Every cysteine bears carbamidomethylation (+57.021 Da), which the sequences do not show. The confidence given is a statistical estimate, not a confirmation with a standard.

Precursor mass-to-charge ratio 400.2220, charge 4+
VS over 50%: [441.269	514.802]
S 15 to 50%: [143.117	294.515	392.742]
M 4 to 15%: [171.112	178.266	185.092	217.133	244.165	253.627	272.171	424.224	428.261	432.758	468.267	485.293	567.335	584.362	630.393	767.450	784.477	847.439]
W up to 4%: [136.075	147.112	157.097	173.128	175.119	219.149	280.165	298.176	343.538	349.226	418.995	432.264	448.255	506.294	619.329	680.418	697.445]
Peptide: HRPDLLDFESLKK
Assignment confidence: strong
Modifications: none
Molecular formula: C72H116N20O21
Mass error: -2.2 ppm
Matched intensity: 6%
Backbone bonds with an ion: 4 of 12
Precursor neutral mass: 1596.859 Da
Stretches of unproven order: H1-D4, L6-D7, F8-K12
Interpreted peaks: [(147.112, "y1+"), (253.627, "b4++"), (424.224, "b7++"), (619.329, "b5+"), (847.439, "b7+")]

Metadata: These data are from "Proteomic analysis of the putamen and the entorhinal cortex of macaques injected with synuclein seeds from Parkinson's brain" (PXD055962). Recorded for this sample: organism: Papio (baboon). Enzyme: trypsin. Fragment spectra were generated by HCD and measured on Orbitrap Fusion Lumos.